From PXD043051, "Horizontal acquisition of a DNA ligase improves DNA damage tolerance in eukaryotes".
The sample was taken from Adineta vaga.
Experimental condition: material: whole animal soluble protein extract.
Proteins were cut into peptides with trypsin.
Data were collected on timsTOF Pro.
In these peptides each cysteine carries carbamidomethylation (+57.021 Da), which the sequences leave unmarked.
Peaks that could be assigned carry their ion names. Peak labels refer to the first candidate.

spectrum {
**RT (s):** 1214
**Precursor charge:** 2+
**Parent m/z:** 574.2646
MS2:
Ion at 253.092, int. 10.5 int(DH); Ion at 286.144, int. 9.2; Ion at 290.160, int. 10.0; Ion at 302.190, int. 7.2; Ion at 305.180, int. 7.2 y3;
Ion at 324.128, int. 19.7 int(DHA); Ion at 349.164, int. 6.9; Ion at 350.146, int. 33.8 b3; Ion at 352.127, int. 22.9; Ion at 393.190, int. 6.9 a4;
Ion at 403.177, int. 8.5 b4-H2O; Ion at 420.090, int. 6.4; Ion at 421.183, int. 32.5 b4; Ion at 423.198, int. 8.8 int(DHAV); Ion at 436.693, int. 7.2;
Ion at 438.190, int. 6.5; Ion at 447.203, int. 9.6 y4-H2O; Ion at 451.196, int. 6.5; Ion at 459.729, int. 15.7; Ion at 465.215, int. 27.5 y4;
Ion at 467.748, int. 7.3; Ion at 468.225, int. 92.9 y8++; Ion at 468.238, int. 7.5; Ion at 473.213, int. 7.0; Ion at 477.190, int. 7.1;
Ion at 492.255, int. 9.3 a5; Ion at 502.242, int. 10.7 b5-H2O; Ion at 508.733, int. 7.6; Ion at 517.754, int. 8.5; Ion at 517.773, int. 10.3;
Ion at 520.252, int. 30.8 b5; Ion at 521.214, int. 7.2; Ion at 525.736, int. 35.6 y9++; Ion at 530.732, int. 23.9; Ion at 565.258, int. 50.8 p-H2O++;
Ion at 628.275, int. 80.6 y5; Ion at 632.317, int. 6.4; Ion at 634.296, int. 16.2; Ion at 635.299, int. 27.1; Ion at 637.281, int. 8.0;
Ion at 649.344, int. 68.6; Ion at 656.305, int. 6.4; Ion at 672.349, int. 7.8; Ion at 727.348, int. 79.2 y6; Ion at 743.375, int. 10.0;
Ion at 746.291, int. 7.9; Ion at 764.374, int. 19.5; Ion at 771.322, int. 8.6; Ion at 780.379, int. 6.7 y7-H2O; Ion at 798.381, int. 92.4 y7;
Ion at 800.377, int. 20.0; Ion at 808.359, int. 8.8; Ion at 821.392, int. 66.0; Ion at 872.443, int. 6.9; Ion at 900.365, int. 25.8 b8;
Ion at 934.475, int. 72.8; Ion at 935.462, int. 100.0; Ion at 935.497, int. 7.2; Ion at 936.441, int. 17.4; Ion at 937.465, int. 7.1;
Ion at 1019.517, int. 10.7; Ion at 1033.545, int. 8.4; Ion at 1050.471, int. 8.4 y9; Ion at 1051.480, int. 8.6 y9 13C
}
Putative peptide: PDHAVYCGTK - confident, 99%
Theoretical neutral mass: 1146.5128 Da; Precursor error: +1.6 ppm; Share of listed intensity explained: 50%; Cleavages seen: 8 of 9; Peptide ends: one end was not made by the enzyme; Order not fixed by the main ion series: T9-K10